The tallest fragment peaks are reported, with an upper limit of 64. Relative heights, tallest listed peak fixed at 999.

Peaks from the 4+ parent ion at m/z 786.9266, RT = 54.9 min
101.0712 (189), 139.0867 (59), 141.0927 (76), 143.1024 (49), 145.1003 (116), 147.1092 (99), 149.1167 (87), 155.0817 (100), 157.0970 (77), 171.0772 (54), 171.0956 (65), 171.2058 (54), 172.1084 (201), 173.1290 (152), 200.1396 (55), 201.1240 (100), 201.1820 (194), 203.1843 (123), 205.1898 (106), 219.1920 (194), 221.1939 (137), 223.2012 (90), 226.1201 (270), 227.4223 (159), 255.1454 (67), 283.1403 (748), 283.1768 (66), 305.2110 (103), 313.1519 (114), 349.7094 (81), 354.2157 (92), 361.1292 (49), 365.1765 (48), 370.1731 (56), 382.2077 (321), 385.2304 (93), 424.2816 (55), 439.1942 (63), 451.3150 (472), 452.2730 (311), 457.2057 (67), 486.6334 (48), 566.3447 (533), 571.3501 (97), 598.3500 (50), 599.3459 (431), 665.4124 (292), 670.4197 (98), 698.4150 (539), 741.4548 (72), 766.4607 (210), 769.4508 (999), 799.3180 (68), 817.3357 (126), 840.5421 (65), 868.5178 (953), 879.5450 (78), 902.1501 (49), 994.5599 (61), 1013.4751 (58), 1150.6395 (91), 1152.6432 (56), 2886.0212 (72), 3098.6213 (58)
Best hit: [iTRAQ8plex]-FFVAVPGQVISPQSGSSGTDLTVDK[iTRAQ8plex]
P(correct): 0.99
Modifications: an iTRAQ 8-plex tag on the N-terminus and an iTRAQ 8-plex tag on K25
Elemental formula: C127[13C]14H226N34[15N]2O44
Intensity explained: 66%
Bonds covered: 13 of 24
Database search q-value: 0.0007
Precursor neutral mass: 3143.677 Da
Order not fixed by the main ion series: P6-Q8, V9-S17, G18-T19
Assigned peaks:
y1	451.3150
y2	566.3447
y3	665.4124
y4	766.4607
y5	879.5450
y6	994.5599
y8	1152.6432
b1	452.2730
b2	599.3459
b3	698.4150
b4	769.4508
b5	868.5178
b8	1150.6395
a1	424.2816
a2	571.3501
a3	670.4197
a4	741.4548
PG internal	155.0817
IS-CO internal	173.1290
IS internal	201.1240
PGQ internal	283.1403
PQSG internal	370.1731
VPGQ internal	382.2077
imm(Q)	101.0712
tag ion	305.2110

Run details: The biological source of the sample is Capra hircus. Conditions of this sample: strain: Anhui white goat; material: ovary; itraq mix: prepubertal and pubertal ovaries. Proteolysis was carried out with trypsin. Run on Q Exactive HF.